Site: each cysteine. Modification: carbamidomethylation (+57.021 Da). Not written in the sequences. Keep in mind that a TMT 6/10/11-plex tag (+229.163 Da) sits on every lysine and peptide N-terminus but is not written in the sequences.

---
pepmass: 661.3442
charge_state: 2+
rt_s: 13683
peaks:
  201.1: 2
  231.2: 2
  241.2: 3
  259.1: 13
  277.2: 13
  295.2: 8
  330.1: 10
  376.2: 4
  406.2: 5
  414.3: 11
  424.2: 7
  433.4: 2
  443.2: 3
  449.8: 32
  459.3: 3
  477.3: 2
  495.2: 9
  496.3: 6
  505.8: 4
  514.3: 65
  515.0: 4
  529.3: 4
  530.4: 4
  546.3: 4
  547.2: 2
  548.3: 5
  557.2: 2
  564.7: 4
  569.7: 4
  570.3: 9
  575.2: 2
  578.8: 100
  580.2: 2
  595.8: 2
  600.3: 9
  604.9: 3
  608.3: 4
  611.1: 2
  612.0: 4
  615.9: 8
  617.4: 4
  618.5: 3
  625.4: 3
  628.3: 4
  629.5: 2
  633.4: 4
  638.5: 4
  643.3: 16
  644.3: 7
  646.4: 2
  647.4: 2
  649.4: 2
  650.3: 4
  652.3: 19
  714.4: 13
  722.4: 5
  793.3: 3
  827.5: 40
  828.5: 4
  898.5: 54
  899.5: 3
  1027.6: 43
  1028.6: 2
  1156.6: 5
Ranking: {"ADIANLAEEF": "confident"}
Modified residues: only the fixed ones
Elemental formula: C56[13C]4H93N12[15N]O20
Precursor mass error: -2.0 ppm
Backbone bonds with an ion: 7 of 9
Protein match: Aconitate hydratase, mitochondrial (Aco2, Q9ER34)
Protein positions: 313-322
Organism: Rattus norvegicus
Specificity: one end was not made by the enzyme
Residues whose order the peaks leave open: A1-I3
Matched peaks:
295.2,y2
424.2,y3
495.2,y4
608.3,y5
722.4,y6
793.3,y7
529.3,b3
600.3,b4
714.4,b5
827.5,b6
898.5,b7
1027.6,b8
1156.6,b9
277.2,y2-H2O
406.2,y3-H2O
477.3,y4-H2O
652.3,precursor-H2O^2
828.5,b6 isotope
899.5,b7 isotope
1028.6,b8 isotope

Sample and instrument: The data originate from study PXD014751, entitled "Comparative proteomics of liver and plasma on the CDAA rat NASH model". Source organism: Rattus norvegicus. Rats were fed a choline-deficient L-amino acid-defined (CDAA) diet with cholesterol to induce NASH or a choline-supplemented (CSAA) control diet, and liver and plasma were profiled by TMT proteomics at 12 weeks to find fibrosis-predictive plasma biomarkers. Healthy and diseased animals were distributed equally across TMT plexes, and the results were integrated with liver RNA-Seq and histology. Conditions of this sample: strain: Han Wistar (RjHan:WI); time: 12 weeks on diet; diet: CDAA and CSAA animals mixed in one TMT plex. The proteins were cleaved with trypsin. The measurements used Orbitrap Fusion Lumos as the mass spectrometer and CID for fragmentation. MS2 resolution: low (0.5 m/z tolerance).